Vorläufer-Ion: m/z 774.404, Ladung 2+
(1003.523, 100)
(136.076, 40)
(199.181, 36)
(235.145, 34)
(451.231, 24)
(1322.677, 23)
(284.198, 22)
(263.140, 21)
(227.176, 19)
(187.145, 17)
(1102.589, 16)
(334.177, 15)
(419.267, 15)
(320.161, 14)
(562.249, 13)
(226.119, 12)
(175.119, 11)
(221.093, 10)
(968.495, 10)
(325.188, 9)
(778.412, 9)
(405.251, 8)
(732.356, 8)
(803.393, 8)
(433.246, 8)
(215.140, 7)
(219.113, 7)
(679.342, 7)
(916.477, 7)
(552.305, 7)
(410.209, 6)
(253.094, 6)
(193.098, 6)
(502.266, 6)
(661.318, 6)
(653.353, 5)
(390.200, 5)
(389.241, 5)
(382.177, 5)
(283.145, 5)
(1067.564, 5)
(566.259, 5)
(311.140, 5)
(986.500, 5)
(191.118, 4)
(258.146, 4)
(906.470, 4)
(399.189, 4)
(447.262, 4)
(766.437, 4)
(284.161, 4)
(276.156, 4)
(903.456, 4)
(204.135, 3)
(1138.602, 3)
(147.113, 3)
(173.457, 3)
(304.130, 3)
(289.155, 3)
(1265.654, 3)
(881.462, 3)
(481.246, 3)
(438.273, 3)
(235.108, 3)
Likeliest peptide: VYFAVSDLTYLEK
Match probability: 99%
Elemental formula: C74H110N14O22
Calculated monoisotopic mass: 1546.7919 Da
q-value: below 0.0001
Protein: DAK2 domain fusion protein YloV (degV, D5REZ9)
Residues: 719-731
Taxon: Fusobacterium nucleatum
Observed mass: 1546.793 Da
Stretches of unproven order: V1-Y2
Fragment assignments:
| m/z | ion |
|---|---|
| 136.076 | immonium Y |
| 147.113 | y1 |
| 235.145 | a2 |
| 258.146 | y2-18 |
| 263.140 | b2 |
| 276.156 | y2 |
| 382.177 | YFA internal |
| 389.241 | y3 |
| 410.209 | b3 |
| 481.246 | b4 |
| 552.305 | y4 |
| 653.353 | y5 |
| 766.437 | y6 |
| 881.462 | y7 |
| 968.495 | y8 |
| 1067.564 | y9 |
| 1138.602 | y10 |
Looks chimeric with: IIGYVPQVLDFER/2 at m/z 774.93, with y1 175.119, b2 227.176, b3 284.198, b4 447.262, y3 451.231, y4 566.259, y5 679.342, y6 778.412, y7 906.470, y8 1003.523, y9 1102.589, y10 1265.654, y11 1322.677

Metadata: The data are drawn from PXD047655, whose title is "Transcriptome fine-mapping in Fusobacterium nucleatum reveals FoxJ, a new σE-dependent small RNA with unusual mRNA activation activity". Species of origin: Fusobacterium nucleatum subsp. nucleatum ATCC 23726. Conditions of this sample: strain: ATCC 23726; material: cells; genome: NZ_CP028109.1. Digest: trypsin. Fragmentation by HCD; spectra measured on Orbitrap Fusion.